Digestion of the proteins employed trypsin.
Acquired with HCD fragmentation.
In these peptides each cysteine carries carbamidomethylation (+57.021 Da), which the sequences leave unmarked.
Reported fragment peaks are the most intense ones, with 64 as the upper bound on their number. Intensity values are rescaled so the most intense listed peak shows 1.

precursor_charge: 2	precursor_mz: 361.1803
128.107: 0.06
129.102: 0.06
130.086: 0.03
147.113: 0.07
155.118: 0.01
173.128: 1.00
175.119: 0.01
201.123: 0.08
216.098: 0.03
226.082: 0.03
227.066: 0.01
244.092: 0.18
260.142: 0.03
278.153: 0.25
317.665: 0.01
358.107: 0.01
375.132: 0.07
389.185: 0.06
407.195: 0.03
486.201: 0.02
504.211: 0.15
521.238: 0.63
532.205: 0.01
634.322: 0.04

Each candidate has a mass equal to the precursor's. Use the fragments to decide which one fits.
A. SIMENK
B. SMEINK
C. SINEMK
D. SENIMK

Choice C (SINEMK). Matched b and y fragment ions: 5 for A, 3 for B, 7 for C and 4 for D.

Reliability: secure, 98%
Peak identities: y1-H2O+ (129.10) | y1-NH3+ (130.09) | y1+ (147.11) | a2+ (173.13) | b2+ (201.12) | internal NE-CO (216.10) | internal NE-H2O (226.08) | internal NE (244.09) | y2-H2O+ (260.14) | y2+ (278.15) | y5++ (317.67) | internal NEM (375.13) | y3-H2O+ (389.19) | y3+ (407.20) | y4-NH3+ (504.21) | y4+ (521.24) | y5+ (634.32)